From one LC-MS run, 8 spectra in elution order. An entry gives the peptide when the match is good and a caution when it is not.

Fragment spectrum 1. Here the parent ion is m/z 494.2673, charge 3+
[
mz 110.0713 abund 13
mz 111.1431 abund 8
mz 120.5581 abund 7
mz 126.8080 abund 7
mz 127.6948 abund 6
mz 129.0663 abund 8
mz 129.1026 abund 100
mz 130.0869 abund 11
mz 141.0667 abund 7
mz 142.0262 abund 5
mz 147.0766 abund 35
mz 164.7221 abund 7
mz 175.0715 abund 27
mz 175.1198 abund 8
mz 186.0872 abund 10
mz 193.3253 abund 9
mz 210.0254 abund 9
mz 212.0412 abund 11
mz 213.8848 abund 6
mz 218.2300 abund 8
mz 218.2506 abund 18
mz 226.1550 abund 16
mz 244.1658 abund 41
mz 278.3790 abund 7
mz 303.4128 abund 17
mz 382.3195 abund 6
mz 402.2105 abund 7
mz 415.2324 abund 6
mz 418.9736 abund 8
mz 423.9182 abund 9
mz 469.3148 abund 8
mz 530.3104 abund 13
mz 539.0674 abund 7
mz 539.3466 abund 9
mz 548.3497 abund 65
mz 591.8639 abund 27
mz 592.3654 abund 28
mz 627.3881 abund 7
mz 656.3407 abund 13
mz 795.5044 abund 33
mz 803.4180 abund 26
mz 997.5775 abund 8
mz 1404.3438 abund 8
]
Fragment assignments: no assignments
Interpretation: no peptide assigned
Observed mass: 1479.780 Da

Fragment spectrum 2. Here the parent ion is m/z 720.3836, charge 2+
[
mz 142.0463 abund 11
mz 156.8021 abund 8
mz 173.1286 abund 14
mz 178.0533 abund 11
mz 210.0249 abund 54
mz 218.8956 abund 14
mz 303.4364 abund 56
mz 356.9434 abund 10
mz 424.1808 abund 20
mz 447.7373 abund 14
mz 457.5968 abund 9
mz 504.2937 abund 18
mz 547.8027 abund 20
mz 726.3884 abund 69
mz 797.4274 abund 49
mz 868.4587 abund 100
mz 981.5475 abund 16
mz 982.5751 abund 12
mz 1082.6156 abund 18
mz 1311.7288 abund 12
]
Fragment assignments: 726.3884 [y7], 797.4274 [y8], 868.4587 [y9], 981.5475 [y10]
Interpretation: QTQTIAAPASAQPR
Chance of being right: 0.90
Other possibilities: none found
Theoretical neutral mass: 1438.7528 Da | Mass error: -0.1 ppm | Observed mass: 1438.753 Da

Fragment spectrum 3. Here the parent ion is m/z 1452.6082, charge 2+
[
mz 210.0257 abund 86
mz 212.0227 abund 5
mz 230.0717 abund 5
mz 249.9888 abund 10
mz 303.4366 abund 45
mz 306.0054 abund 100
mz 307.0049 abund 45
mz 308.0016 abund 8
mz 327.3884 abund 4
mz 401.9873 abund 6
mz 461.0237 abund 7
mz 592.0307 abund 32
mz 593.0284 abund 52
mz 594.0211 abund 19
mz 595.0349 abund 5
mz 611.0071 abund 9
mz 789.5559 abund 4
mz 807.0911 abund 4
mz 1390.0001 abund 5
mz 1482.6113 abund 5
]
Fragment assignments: no assignments
Interpretation: none found
Observed mass: 2903.202 Da

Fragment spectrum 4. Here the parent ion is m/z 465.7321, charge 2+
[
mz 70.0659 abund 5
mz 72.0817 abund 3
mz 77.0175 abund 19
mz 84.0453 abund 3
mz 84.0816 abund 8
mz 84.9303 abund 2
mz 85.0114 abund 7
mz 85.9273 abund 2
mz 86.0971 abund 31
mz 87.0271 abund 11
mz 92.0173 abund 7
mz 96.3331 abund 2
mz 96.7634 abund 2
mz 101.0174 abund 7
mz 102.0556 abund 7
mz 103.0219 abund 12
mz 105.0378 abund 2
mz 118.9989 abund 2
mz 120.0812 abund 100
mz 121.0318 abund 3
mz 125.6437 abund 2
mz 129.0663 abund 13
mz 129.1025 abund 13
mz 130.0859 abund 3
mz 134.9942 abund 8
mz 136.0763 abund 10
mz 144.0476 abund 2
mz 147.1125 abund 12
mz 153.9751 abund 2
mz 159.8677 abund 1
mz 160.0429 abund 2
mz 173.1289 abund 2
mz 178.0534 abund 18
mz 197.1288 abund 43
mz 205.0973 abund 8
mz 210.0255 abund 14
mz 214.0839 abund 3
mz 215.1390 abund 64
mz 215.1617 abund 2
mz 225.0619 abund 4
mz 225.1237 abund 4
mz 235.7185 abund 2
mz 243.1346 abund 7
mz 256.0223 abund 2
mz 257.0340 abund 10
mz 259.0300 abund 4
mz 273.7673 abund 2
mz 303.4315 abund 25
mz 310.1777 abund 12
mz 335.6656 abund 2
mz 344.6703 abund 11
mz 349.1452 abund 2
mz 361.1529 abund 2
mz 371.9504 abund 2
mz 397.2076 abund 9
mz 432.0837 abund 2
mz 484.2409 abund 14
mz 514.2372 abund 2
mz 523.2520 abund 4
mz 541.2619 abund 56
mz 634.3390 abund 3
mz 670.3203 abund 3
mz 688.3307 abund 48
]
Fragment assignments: 147.1125 [y1], 310.1777 [y2], 397.2076 [y3], 484.2409 [y4], 541.2619 [y5], 688.3307 [y6], 344.6703 [y6^2+], 243.1346 [b2], 129.1025 [y1-H2O], 130.0859 [y1-NH3], 523.2520 [y5-H2O], 670.3203 [y6-H2O], 335.6656 [y6-H2O^2+], 225.1237 [b2-H2O], 102.0556 [a1], 215.1390 [a2], 205.0973 [int. FG], 84.0453 [E-H2O immonium], 84.0816 [K-NH3 immonium], 86.0971 [L/I immonium], 120.0812 [F immonium], 136.0763 [Y immonium]
Interpretation: EIFGSSYK
Chance of being right: 0.98
Other possibilities: none found
Theoretical neutral mass: 929.4494 Da | Mass error: +0.2 ppm | Observed mass: 929.450 Da

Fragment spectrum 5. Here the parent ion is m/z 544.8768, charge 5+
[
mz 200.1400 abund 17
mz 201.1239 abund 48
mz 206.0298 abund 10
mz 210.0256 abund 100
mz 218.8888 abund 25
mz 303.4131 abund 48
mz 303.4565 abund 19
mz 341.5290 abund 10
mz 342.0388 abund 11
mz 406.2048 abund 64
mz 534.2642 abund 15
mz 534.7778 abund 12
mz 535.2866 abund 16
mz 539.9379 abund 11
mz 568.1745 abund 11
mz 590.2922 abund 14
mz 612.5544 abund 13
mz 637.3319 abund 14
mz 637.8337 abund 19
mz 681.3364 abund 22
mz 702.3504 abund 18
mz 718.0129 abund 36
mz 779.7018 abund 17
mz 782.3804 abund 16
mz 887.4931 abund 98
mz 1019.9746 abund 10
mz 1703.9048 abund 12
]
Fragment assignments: 406.2048 [y4], 534.2642 [y5], 681.3364 [y6], 782.3804 [y7], 534.7778 [y10^2+], 779.7018 [y20^3+], 590.2922 [y11-NH3^2+]
Interpretation: LAAKWYDTHLHTSQASKTFQSSGR
Chance of being right: 0.90
Other possibilities: none found
Theoretical neutral mass: 2719.3467 Da | Mass error: +0.4 ppm | Observed mass: 2719.348 Da

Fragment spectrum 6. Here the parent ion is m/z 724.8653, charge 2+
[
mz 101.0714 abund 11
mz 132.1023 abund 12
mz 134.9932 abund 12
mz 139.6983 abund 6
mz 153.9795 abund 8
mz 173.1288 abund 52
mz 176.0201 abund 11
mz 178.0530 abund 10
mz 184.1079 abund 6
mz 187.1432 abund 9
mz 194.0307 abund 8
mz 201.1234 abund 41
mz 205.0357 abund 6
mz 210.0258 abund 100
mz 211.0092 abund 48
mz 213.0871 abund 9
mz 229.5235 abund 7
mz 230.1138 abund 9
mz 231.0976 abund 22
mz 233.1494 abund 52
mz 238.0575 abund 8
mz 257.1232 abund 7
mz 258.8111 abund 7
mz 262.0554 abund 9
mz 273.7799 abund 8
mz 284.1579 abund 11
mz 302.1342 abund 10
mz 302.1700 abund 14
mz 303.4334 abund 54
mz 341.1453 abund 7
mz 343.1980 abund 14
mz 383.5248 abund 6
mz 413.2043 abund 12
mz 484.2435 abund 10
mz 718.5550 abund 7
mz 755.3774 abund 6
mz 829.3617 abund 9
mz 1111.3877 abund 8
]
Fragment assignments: 132.1023 [y1], 233.1494 [y2], 201.1234 [b2], 302.1700 [b3], 343.1980 [y3-H2O], 284.1579 [b3-H2O], 413.2043 [b4-H2O], 484.2435 [b5-H2O], 829.3617 [b9-H2O], 173.1288 [a2], 302.1342 [int. TEA], 101.0714 [Q immonium]
Interpretation: SLTEASGSNLQQTI
Chance of being right: 0.85
Other possibilities: none found
Theoretical neutral mass: 1447.7155 Da | Mass error: +0.4 ppm | Observed mass: 1447.716 Da

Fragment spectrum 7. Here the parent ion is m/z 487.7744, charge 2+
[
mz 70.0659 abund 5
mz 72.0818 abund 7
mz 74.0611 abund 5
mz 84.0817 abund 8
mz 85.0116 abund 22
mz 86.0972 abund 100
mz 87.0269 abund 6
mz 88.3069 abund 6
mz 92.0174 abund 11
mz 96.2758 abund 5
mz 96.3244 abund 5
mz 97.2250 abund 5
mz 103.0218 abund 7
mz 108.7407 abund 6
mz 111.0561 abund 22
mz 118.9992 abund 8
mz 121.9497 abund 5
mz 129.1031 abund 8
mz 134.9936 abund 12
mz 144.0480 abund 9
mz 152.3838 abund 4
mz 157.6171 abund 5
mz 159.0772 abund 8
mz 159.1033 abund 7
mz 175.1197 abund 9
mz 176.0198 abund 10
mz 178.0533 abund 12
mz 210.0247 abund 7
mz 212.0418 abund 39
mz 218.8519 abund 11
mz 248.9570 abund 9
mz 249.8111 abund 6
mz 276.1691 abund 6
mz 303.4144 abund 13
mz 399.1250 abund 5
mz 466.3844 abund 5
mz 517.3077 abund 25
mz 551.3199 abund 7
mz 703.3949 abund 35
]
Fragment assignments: 175.1197 [y1], 276.1691 [y2], 517.3077 [y4], 703.3949 [y5], 159.0772 [b2], 74.0611 [a1], 86.0972 [L/I immonium]
Interpretation: TGIWQITR
Chance of being right: 0.80
Other possibilities: none found
Observed mass: 973.534 Da

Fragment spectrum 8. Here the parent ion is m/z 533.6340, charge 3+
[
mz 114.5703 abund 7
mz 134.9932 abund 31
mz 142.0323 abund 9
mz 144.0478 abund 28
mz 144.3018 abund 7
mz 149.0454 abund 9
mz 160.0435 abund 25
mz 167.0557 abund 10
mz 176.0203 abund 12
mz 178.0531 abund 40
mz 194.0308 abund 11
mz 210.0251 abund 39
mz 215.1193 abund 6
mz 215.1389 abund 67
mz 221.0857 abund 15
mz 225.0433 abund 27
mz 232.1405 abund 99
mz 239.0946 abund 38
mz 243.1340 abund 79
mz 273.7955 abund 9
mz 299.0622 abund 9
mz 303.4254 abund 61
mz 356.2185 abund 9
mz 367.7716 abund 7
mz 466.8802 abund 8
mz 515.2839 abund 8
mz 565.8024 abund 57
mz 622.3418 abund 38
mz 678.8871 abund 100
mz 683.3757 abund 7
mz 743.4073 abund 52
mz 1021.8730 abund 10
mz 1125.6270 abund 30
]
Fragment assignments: 232.1405 [y2], 565.8024 [y10^2+], 622.3418 [y11^2+], 678.8871 [y12^2+], 743.4073 [y13^2+], 243.1340 [b2], 356.2185 [b3], 215.1389 [a2]
Interpretation: IELLSEQGLRLDGR
Chance of being right: 0.90
Other possibilities: none found
Theoretical neutral mass: 1597.8788 Da | Mass error: +0.9 ppm | Observed mass: 1597.880 Da

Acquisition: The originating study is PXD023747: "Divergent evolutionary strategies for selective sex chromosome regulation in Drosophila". The analysed material came from Drosophila virilis. The study asks how the dosage compensation complex selects X-chromosome binding sites in Drosophila virilis compared with D. melanogaster. FLAG-tagged virilis MSL2 was affinity-purified and its interacting proteins identified by label-free mass spectrometry against FLAG-only control pull-downs, with 4 biological replicates each. FLAG pull-down; on-bead trypsin digestion, reduction, alkylation, desalting; Ultimate 3000 nanoLC, 15 cm ReproSil C18-AQ column, 50-min acetonitrile gradient; Q Exactive HF, data-dependent top-10 acquisition, label-free. Conditions of this sample: treatment: FLAG-only control pull-down; extract: anti-FLAG affinity purification, on-bead tryptic digest. Enzyme: trypsin. The mass spectrometer used was Q Exactive HF, with HCD as the fragmentation method.